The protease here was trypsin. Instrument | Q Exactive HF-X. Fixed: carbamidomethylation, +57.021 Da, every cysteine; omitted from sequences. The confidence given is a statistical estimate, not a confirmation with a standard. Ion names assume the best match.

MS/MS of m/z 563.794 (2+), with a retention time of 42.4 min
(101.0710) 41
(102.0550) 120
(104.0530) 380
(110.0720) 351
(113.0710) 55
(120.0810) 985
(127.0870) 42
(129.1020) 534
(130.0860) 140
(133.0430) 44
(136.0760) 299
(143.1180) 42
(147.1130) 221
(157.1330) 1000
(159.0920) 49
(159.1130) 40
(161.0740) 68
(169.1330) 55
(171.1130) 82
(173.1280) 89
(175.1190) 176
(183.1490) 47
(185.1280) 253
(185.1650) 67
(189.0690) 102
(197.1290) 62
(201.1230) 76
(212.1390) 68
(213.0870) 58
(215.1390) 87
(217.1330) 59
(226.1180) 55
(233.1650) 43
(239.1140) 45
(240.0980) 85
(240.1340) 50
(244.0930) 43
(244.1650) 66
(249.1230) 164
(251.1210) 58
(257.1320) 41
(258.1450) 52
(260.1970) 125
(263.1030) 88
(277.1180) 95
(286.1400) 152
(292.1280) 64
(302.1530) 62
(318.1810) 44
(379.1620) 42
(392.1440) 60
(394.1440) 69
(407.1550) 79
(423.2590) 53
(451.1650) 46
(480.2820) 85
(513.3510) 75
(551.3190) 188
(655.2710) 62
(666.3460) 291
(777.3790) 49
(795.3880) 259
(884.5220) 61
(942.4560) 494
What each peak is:
- 147.1130: y1 +K
- 260.1970: y2 +L
- 423.2590: y3 +Y
- 480.2820: y4 +G
- 551.3190: y5 +A
- 666.3460: y6 +D
- 795.3880: y7 +E
- 942.4560: y8 +F
- 185.1280: b2 +AI
- 129.1020: y1-H2O
- 130.0860: y1-NH3
- 777.3790: y7-H2O
- 157.1330: a2
- 244.0930: int DAG
- 249.1230: int FE-CO
- 277.1180: int FE
- 292.1280: int AGY
- 392.1440: int FED
- 407.1550: int DAGY
- 102.0550: E immonium
- 120.0810: F immonium
- 136.0760: Y immonium
What it could be:
1. AIFEDAGYLK [0.99]
Molecular formula: C53H79N11O16; Intensity explained: 63%; Backbone bonds with an ion: 8 of 9; Stretches of unproven order: A1-I2